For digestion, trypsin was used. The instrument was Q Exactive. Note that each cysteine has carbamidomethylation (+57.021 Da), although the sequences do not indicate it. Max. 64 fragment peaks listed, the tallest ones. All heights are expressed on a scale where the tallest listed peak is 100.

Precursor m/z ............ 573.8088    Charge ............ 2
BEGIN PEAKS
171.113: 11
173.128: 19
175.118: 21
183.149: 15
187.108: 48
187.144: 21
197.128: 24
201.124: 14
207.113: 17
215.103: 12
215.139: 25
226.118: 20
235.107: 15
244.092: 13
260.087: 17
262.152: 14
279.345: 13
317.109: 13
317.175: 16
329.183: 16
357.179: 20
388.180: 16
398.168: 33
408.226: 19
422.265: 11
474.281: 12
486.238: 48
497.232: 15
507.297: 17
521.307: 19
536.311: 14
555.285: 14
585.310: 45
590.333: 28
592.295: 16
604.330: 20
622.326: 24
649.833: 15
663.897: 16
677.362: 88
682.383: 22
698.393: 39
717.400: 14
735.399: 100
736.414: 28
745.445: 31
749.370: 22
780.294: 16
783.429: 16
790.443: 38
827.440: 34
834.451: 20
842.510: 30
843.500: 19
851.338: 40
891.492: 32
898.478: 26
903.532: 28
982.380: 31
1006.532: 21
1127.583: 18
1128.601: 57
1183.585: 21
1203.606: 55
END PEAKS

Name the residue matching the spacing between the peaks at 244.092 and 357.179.
The step is 113.087; leucine or isoleucine (L/I) has residue mass 113.084 and matches it.

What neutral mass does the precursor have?
1145.603 Da, found by subtracting 1.00728 from the m/z and multiplying the difference by 2.

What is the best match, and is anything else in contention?
QDLLSSLTNR (0.99)

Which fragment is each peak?
175.118 -> y1, 244.092 -> b2, 329.183 -> a3, 357.179 -> b3, 590.333 -> y5, 677.362 -> y6, 790.443 -> y7, 903.532 -> y8